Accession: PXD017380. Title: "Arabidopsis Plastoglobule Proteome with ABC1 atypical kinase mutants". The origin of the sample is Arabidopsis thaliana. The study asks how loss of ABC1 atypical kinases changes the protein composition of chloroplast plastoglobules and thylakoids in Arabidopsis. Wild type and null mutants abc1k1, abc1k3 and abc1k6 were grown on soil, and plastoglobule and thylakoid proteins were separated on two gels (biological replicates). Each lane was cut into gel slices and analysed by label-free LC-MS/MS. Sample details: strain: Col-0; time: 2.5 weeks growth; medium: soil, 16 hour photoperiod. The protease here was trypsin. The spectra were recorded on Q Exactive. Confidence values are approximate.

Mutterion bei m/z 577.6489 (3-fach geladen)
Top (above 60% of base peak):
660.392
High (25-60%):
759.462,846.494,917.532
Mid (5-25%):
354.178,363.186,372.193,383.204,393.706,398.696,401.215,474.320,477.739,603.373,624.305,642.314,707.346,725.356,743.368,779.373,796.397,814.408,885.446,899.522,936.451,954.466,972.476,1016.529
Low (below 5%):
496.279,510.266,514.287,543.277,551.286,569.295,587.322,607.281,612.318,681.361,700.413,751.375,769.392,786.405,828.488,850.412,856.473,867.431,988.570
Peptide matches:
1. ENVK[Carbamidomethyl]NTAASVGEITLK (prob. 60%)
2. E[Carbamidomethyl]NVKNTAASVGEITLK (prob. 10%)
3. [Carbamidomethyl]-ENVKNTAASVGEITLK (prob. 5%)
Localization is not certain.
Peak assignments under the best match: 363.186 b6-H2O++ | 372.193 b6++ | 383.204 internal K[Carbamidomethyl]NT-H2O | 398.696 b7-H2O++ | 401.215 internal K[Carbamidomethyl]NT | 477.739 b9-H2O++ | 510.266 b4-H2O | 603.373 y5 | 624.305 b5-H2O | 642.314 b5 | 660.392 y6 | 725.356 b6-H2O | 743.368 b6 | 759.462 y7 | 796.397 b7-H2O | 814.408 b7 | 828.488 y8-H2O | 846.494 y8 | 867.431 b8-H2O | 885.446 b8 | 899.522 y9-H2O | 917.532 y9 | 954.466 b9-H2O | 972.476 b9 | 988.570 y10